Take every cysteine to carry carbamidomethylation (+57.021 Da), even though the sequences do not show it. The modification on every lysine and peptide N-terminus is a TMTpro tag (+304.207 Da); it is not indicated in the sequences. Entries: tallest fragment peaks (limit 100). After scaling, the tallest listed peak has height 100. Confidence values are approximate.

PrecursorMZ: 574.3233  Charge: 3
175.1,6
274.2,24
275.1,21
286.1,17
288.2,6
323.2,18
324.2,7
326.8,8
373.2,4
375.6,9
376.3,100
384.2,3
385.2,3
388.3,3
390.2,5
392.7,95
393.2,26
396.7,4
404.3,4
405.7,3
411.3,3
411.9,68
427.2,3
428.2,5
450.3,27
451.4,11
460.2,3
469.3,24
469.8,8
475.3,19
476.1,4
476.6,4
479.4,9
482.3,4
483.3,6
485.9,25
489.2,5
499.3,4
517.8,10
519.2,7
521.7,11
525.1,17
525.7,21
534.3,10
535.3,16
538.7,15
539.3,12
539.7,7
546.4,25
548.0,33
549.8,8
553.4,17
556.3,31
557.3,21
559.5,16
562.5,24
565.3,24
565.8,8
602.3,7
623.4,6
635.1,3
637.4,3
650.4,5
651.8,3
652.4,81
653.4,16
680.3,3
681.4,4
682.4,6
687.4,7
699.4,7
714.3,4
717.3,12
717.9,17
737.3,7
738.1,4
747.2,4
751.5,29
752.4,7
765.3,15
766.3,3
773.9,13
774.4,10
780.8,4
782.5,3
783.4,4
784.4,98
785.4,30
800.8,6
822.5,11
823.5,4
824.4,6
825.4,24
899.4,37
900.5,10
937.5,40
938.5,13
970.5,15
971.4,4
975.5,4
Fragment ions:
175.1 y1
288.2 y2
687.4 y6
784.4 y7
392.7 y7++
899.4 y8
450.3 y8++
970.5 y9
485.9 y9++
553.4 b2
652.4 b3
751.5 b4
376.3 b4++
822.5 b5
411.9 b5++
937.5 b6
469.3 b6++
517.8 b7++
717.9 b11++
773.9 b12++
535.3 b2-H2O or y10++
653.4 b3 M+1
752.4 b4 M+1
785.4 y7 M+1
823.5 b5 M+1
900.5 y8 M+1
938.5 b6 M+1
971.4 y9 M+1
Match: TFVVADPDGNLIR
Confidence: very high
Mods: only the fixed ones; Elemental formula: C71[13C]7H126N18[15N]2O23; Calculated mass: 1719.9480 Da; Matched intensity: 54%; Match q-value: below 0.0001; Protein: EhpR (KY5_7506c, A0A291QM15); Protein positions: 105-117; Organism: Streptomyces formicae; Precursor neutral mass: 1719.948 Da; Order not fixed by the main ion series: T1-F2, D8-L11

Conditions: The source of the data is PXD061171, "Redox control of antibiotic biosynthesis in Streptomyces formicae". Sample organism: Streptomyces formicae. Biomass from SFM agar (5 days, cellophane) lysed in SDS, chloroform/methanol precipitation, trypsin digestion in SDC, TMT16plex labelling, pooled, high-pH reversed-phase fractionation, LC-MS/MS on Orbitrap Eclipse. Sample conditions: material: whole-cell biomass; medium: SFM agar; time: 5 days growth. Digestion of the proteins employed trypsin. Peptides were fragmented with CID and the spectra were recorded on Orbitrap Eclipse. Fragments were measured at unit resolution, so match them within 0.5 m/z.